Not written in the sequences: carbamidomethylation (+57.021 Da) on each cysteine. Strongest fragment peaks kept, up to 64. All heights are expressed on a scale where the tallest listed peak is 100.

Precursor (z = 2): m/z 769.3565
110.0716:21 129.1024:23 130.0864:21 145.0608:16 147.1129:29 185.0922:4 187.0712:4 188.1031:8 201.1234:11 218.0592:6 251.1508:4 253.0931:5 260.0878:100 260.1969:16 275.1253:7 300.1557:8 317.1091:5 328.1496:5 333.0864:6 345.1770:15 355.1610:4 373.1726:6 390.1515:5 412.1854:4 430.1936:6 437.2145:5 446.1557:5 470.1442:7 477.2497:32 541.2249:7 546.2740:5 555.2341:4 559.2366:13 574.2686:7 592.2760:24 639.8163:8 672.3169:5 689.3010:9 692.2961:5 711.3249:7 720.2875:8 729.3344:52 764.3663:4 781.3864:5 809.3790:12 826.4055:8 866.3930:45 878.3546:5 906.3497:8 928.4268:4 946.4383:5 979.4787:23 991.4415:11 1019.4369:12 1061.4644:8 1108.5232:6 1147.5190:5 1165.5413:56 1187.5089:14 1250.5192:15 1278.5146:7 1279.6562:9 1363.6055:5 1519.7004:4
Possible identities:
1) SGDIGELHHDGCIK	secure
Mods: only the fixed ones
Formula: C63H100N20O23S
Precursor mass error: -0.4 ppm
Matched intensity: 81%
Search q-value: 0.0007
Assigned peaks: imm(H) = 110.0716; y1-H2O = 129.1024; y1-NH3 = 130.0864; b2 = 145.0608; y1 = 147.1129; internal-GE = 187.0712; internal-GC = 218.0592; internal-LH = 251.1508; internal-HD = 253.0931; b3 = 260.0878; y2 = 260.1969; internal-HH = 275.1253; internal-IGE = 300.1557; internal-DGC = 333.0864; a4 = 345.1770; b4-H2O = 355.1610; b4 = 373.1726; internal-HHD = 390.1515; b5-H2O = 412.1854; b5 = 430.1936; internal-GELH = 437.2145; internal-HDGC = 470.1442; y4 = 477.2497; b6-H2O = 541.2249; b6 = 559.2366; y5-H2O = 574.2686; y5 = 592.2760; y11 2+ = 639.8163; b7 = 672.3169; y6-H2O = 711.3249; y6 = 729.3344; a8 = 781.3864; b8 = 809.3790; y7 = 866.3930; b9-H2O = 928.4268; b9 = 946.4383; y8 = 979.4787; b10 = 1061.4644; y9 = 1108.5232; y10 = 1165.5413; a12 = 1250.5192; b12 = 1278.5146

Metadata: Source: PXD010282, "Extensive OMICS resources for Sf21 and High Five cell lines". The study covers Spodoptera frugiperda and Trichoplusia ni. Sample conditions: strain: Sf21; material: cells; extract: tryptic peptides, high pH reversed-phase prefractionated; method: MaxQuant Andromeda peak list, HCD FTMS. Proteins were digested with trypsin. Where isotope peaks gave a fragment's charge, it was converted to its singly charged m/z.